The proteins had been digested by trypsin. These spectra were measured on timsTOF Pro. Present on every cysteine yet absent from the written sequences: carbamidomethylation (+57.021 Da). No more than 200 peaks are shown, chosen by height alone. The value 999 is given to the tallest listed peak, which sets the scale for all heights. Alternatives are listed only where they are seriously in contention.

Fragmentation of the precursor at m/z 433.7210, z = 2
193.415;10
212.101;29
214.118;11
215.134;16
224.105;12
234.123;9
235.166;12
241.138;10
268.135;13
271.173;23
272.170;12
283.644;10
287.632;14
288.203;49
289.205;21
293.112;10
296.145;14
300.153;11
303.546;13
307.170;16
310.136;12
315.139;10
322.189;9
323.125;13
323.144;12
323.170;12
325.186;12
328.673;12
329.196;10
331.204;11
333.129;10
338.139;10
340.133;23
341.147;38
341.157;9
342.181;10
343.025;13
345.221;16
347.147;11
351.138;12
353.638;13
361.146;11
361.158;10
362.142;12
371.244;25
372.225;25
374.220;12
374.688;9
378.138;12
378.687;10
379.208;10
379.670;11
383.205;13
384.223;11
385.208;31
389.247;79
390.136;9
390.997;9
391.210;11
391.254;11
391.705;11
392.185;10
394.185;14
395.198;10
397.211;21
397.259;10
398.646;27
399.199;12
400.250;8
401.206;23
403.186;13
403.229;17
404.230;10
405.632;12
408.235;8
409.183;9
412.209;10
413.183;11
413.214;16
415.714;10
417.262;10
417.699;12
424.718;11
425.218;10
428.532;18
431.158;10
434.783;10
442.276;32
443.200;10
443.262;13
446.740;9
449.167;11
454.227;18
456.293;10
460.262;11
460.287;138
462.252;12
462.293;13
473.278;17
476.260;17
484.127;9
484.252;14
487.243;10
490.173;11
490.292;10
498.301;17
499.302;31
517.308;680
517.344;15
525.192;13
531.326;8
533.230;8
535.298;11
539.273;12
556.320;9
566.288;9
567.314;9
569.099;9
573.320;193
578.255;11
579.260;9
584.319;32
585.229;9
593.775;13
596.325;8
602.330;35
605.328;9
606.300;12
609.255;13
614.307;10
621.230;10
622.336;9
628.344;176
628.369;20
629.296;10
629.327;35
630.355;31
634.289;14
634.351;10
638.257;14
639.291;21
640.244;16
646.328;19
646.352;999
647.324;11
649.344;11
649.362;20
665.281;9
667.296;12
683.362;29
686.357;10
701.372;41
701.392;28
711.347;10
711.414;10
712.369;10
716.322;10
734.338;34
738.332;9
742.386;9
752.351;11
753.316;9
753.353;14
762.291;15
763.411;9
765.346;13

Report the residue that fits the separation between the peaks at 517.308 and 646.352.
A residue mass of 129.043, that of glutamate (E), matches the observed gap of 129.044.

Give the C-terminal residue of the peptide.
R (arginine).

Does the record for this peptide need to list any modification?
No, there is none to report.

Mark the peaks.
271.173 is y2-NH3, 288.203 is y2, 289.205 is y2 iso1, 293.112 is int(YE), 372.225 is y3-NH3, 389.247 is y3, 424.718 is precursor-H2O++, 425.218 is precursor-H2O++ iso1, 442.276 is y4-H2O, 443.262 is y4-NH3, 460.287 is y4, 499.302 is y5-H2O, 517.308 is y5, 628.344 is y6-H2O, 629.327 is y6-NH3, 646.352 is y6

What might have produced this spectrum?
1) GYEGATIR (confidence 0.99)

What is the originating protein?
TetR family transcriptional regulator (CCNA_00769, A0A0H3C4K4), residues 44 to 51.

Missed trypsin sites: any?
No, none.

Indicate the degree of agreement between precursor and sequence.
The m/z should be 433.7220 in theory, so the error is -2.2 ppm.